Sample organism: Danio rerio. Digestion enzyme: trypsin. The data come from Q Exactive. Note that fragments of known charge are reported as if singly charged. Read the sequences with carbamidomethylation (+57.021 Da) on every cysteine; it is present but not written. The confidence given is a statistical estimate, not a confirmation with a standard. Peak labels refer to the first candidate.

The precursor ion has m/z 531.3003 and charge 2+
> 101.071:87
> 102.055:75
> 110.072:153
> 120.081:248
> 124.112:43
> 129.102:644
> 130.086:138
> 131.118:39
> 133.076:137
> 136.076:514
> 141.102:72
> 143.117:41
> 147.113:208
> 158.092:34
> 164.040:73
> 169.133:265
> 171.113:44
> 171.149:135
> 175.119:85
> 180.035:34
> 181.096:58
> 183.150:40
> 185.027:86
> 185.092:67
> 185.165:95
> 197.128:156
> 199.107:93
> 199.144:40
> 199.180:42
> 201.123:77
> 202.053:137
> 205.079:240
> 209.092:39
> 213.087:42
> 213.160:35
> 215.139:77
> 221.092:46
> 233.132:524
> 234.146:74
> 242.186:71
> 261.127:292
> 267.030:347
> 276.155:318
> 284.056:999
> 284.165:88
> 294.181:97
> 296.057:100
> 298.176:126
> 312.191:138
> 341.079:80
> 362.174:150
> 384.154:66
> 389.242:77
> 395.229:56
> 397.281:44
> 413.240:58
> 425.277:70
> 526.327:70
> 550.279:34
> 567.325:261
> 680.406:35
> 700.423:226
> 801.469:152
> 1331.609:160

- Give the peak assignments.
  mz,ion
276.155,y2 +KE
389.242,y3 +I
700.423,y6 +PTI
801.469,y7 +T
261.127,b2 +M[+15.9949]I
362.174,b3 +T
197.128,b2-CH4SO
298.176,b3-CH4SO
395.229,b4-CH4SO
233.132,a2
102.055,E immonium

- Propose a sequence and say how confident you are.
  M[+15.9949]ITPTIIKE - very high

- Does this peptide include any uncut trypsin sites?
  1, on the C-terminal side of K8.

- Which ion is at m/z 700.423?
  What appears at m/z 700.423 is y6, namely the last 6 residues (PTIIKE), charge 1+.

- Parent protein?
  Guanidinoacetate N-methyltransferase (gamt, Q71N41), residues 226 to 234.